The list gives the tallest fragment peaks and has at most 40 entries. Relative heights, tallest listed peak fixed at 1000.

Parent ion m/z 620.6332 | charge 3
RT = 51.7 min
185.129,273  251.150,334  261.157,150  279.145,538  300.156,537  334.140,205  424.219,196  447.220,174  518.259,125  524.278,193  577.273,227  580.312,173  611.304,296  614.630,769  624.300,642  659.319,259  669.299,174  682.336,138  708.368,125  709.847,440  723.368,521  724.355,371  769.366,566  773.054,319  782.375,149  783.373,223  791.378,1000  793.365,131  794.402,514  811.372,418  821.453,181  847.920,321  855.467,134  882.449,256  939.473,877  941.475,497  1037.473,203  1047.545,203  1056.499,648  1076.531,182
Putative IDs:
1. (+27.99)-HLYTSGPHGLSSC(+57.02)FLR	0.75
Peak assignments:
185.129,273(?)  251.150,334(a2+)  261.157,150(FL internal)  279.145,538(b2+)  300.156,537(?)  334.140,205(?)  424.219,196(?)  447.220,174(?)  518.259,125(?)  524.278,193(?)  577.273,227(?)  580.312,173(?)  611.304,296(?)  614.630,769(precursor-H2O+++)  624.300,642(b12-H2O++)  659.319,259(y12++)  669.299,174(b6-H2O+)  682.336,138(y5+)  708.368,125(?)  709.847,440(y13++)  723.368,521(?)  724.355,371(?)  769.366,566(y6+)  773.054,319(?)  782.375,149(y14-H2O++)  783.373,223(?)  791.378,1000(y14++)  793.365,131(?)  794.402,514(?)  811.372,418(?)  821.453,181(?)  847.920,321(y15++)  855.467,134(?)  882.449,256(y7+)  939.473,877(y8+)  941.475,497(?)  1037.473,203(?)  1047.545,203(?)  1056.499,648(?)  1076.531,182(y9+)

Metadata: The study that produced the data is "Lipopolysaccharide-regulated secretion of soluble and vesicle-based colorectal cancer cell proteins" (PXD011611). Organism of origin: Homo sapiens. The peptides result from digestion with trypsin. Acquisition: HCD on Q Exactive.